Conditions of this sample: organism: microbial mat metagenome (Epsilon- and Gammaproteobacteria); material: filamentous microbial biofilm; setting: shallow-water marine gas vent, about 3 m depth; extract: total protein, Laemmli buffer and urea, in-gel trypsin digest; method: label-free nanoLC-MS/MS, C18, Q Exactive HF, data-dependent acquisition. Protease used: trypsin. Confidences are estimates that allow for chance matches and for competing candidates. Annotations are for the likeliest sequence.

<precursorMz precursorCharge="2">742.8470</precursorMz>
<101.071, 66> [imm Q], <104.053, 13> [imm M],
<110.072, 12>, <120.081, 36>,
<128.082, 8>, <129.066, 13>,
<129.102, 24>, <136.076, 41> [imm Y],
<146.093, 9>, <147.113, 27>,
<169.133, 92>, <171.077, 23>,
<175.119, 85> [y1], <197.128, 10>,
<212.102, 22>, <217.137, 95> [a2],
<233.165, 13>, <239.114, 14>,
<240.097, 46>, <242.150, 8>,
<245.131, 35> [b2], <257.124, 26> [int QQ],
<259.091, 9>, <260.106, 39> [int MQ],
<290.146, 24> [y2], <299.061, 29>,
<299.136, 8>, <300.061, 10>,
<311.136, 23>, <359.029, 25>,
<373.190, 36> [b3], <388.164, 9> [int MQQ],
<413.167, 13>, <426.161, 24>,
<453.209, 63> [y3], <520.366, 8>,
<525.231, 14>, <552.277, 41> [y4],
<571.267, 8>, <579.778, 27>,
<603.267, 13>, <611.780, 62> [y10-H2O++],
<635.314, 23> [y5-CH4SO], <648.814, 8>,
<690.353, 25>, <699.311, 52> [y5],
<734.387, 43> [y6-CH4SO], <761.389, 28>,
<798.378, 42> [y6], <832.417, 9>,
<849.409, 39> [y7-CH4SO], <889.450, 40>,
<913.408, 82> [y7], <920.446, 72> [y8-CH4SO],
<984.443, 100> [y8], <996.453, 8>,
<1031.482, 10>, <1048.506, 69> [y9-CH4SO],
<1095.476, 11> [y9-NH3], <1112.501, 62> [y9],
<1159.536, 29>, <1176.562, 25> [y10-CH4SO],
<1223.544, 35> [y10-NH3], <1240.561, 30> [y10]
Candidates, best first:
1. LMQQADVM[+15.9949]VYDR (confidence 99%)
Theoretical neutral mass: 1483.6799 Da; Error: -0.3 ppm; Explained intensity: 64%; Residues whose order the peaks leave open: L1-M2